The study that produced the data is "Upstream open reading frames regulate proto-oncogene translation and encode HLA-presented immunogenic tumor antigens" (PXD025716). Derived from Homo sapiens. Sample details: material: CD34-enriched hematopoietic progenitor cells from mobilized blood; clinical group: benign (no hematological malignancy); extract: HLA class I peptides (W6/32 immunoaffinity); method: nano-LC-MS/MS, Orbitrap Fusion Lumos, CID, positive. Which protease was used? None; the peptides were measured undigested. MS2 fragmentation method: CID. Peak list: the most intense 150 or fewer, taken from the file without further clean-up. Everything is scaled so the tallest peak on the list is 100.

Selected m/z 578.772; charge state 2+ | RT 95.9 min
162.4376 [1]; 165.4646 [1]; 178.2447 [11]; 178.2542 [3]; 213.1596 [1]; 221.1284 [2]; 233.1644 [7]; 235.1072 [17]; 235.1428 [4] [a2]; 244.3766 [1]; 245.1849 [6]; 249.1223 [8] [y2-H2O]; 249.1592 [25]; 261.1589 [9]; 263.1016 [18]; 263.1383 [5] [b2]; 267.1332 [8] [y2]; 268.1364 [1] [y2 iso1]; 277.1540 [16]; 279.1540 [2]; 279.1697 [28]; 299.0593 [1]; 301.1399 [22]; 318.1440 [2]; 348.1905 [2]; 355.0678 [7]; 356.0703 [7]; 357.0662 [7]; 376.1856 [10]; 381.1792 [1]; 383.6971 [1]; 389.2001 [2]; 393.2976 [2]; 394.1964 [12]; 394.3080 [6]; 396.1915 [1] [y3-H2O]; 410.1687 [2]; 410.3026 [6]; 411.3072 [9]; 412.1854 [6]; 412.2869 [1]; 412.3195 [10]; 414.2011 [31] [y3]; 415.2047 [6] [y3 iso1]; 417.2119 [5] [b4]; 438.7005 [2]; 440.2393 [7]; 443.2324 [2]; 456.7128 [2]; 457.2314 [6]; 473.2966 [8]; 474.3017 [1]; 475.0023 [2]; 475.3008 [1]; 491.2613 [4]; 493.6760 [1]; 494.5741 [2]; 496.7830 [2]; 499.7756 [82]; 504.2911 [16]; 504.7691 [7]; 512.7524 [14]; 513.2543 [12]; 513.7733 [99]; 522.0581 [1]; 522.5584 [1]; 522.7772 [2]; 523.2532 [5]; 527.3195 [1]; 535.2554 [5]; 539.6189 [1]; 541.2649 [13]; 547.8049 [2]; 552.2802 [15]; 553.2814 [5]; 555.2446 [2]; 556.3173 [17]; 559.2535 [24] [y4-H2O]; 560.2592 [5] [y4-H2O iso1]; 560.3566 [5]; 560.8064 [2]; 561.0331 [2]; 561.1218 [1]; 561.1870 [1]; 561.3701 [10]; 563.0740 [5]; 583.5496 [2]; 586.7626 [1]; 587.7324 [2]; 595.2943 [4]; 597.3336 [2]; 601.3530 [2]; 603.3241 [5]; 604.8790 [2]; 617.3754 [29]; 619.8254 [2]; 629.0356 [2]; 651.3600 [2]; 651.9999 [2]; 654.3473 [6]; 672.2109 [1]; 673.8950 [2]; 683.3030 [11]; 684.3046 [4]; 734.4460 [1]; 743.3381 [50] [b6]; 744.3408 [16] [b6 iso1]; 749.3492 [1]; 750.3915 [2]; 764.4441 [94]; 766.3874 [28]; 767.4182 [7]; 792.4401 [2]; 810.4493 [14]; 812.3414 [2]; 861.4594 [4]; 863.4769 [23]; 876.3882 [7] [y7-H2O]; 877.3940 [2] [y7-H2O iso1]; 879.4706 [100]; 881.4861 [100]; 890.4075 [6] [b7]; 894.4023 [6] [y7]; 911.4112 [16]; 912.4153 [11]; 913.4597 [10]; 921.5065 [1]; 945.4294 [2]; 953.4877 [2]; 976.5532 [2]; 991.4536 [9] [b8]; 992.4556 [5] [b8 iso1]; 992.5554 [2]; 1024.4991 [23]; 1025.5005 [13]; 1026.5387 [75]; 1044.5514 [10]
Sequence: VYPGYYFTF (confidence 0.90)
Calculated mass: 1155.5277 Da
Intensity explained: 14%
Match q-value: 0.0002
Source protein: Membrane-bound glycerophospholipid O-acyltransferase 1 (MBOAT1, Q6ZNC8)
Protein's organism: Homo sapiens
Observed mass: 1155.529 Da
Probably co-isolated: LYARLFDFL, charge 2, m/z 579.32; its peaks: b2 277.1540, y2 279.1697, b3 348.1905, y3 394.1964, b4 504.2911, y4 541.2649, b5 617.3754, y5 654.3473, b6 764.4441, y6 810.4493, b7 879.4706, y7 881.4861, b8 1026.5387, y8 1044.5514